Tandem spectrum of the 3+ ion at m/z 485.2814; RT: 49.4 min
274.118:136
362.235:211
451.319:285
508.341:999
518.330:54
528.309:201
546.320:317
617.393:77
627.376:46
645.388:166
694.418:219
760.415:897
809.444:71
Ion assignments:
b1: 362.235
y1: 451.319
y2: 508.341
a3: 518.330
b3-H2O: 528.309
b3: 546.320
a4: 617.393
b4-H2O: 627.376
b4: 645.388
y3: 694.418
b5: 760.415
y4: 809.444
Best candidate: [TMTpro]-GPSVDWGK[TMTpro]
Conf.: 99%
Mods: a TMTpro tag on the N-terminus and a TMTpro tag on K8 | Calculated monoisotopic mass: 1452.8222 Da | Explained intensity: 96% | Backbone bonds with an ion: 6 of 7 | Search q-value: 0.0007 | Protein: UTP--glucose-1-phosphate uridylyltransferase (UGP2, Q16851) | Position in protein: 70-77 | Organism: Homo sapiens | Precursor neutral mass: 1452.822 Da | Order not fixed by the main ion series: P2-S3

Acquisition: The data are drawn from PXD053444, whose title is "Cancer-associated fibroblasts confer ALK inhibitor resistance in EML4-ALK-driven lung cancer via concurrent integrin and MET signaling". Derived from Homo sapiens. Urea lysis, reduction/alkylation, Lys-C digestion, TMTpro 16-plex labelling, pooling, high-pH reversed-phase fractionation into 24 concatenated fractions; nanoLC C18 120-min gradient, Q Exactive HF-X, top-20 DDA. Conditions of this sample: run type: fraction series; extract: whole proteome (no phospho-enrichment); tmt channels: vehicle (DMSO) or ALK inhibitor (AL1), monoculture or coculture with fibroblasts, 4 replicates each; fraction: 17.